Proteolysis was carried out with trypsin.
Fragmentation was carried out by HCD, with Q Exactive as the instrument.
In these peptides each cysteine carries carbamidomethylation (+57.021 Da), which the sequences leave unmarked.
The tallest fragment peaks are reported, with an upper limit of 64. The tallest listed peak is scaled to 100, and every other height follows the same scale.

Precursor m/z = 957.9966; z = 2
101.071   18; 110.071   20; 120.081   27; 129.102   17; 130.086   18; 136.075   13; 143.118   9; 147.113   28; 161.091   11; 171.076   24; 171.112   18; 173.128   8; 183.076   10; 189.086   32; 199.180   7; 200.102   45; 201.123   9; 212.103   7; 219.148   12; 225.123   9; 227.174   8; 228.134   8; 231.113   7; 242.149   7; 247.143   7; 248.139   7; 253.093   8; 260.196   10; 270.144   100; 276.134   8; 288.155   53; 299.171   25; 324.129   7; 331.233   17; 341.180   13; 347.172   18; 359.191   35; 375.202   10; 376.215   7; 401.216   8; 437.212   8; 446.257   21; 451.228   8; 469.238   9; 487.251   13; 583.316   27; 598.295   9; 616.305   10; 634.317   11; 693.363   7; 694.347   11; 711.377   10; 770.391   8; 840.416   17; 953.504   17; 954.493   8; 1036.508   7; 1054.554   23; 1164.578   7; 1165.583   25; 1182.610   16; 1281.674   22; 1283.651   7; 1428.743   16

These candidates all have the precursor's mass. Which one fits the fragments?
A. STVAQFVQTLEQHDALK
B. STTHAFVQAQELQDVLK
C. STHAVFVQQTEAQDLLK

A (STVAQFVQTLEQHDALK).

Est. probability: 99%
Assignments:
m/z 101.07: imm Q
m/z 110.07: imm H
m/z 120.08: imm F
m/z 129.10: y1-H2O
m/z 130.09: y1-NH3
m/z 143.12: int. VA-CO
m/z 147.11: y1
m/z 161.09: a2
m/z 171.08: b2-H2O
m/z 171.11: int. VA
m/z 173.13: int. TV-CO
m/z 189.09: b2
m/z 200.10: int. AQ
m/z 201.12: int. TV
m/z 219.15: int. FV-CO
m/z 228.13: int. VQ
m/z 247.14: int. FV
m/z 248.14: int. QF-CO
m/z 253.09: int. HD
m/z 260.20: y2
m/z 270.14: b3-H2O
m/z 276.13: int. QF
m/z 288.16: b3
m/z 299.17: int. VAQ
m/z 324.13: int. HDA
m/z 331.23: y3
m/z 341.18: b4-H2O
m/z 347.17: int. AQF
m/z 359.19: b4
m/z 375.20: int. QFV
m/z 437.21: int. HDAL
m/z 446.26: y4
m/z 469.24: b5-H2O
m/z 487.25: b5
m/z 583.32: y5
m/z 616.31: b6-H2O
m/z 634.32: b6
m/z 693.36: y6-H2O
m/z 694.35: y6-NH3
m/z 711.38: y6
m/z 770.39: y13-NH3++
m/z 840.42: y7
m/z 953.50: y8
m/z 1054.55: y9
m/z 1165.58: y10-NH3
m/z 1182.61: y10
m/z 1281.67: y11
m/z 1428.74: y12